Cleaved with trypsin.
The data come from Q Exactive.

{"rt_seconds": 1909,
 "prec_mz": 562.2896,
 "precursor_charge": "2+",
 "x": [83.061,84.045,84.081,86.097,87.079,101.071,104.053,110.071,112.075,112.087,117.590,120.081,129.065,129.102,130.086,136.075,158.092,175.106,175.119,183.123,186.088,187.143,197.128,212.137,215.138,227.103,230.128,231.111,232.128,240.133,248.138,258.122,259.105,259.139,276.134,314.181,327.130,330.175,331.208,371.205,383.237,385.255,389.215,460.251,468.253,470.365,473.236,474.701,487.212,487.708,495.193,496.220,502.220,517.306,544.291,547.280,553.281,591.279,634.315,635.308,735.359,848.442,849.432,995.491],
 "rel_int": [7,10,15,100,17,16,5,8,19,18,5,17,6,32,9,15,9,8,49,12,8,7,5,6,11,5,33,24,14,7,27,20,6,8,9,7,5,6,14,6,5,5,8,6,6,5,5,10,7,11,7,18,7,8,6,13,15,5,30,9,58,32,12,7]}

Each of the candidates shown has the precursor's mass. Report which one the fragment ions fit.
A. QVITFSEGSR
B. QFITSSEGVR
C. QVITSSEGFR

Answer: B
Totals of matched b and y ions: 1 for A, 9 for B and 1 for C.

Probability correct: 99%
Matched peaks:
175.119,y1
331.208,y3
460.251,y4
547.280,y5
634.315,y6
735.359,y7
848.442,y8
276.134,b2
389.215,b3
158.092,y1-NH3
314.181,y3-NH3
258.122,b2-H2O
259.105,b2-NH3
371.205,b3-H2O
473.236,b4-NH3
101.071,a1
248.138,a2
553.281,precursor-H2O++
187.143,int(IT-CO)
197.128,int(IT-H2O)
215.138,int(IT)
84.045,E-H2O immonium
86.097,L/I immonium
112.087,R-NH3 immonium
120.081,F immonium